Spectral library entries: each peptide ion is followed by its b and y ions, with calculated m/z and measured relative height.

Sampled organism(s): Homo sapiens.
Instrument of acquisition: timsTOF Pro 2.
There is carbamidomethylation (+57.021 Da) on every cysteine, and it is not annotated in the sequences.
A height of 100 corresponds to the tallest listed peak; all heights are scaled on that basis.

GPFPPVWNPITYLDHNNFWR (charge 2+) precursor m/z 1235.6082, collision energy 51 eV
399.203 68 b4
508.267 100 y3
736.353 72 y5
781.403 65 b7
873.411 54 y6
1575.770 10 y12

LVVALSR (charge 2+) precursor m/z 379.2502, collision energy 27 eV
262.151 10 y2
375.235 17 y3
383.265 19 b4
446.272 38 y4
545.341 100 y5
644.409 27 y6

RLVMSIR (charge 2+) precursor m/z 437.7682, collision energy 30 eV
288.203 55 y2
369.261 90 b3
375.235 59 y3
500.301 32 b4
506.276 42 y4
587.333 38 b5
605.344 100 y5
700.417 35 b6
718.428 51 y6

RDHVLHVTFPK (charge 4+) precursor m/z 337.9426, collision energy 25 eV
244.166 24 y2
272.135 24 b2
364.708 32 y6++
379.706 22 b6++
391.234 49 y3
409.194 27 b3
421.250 26 y7++
429.241 16 b7++
479.764 16 b8++
492.282 54 y4
508.263 100 b4
591.350 16 y5
621.347 77 b5
728.409 7 y6
758.406 29 b6
841.493 2 y7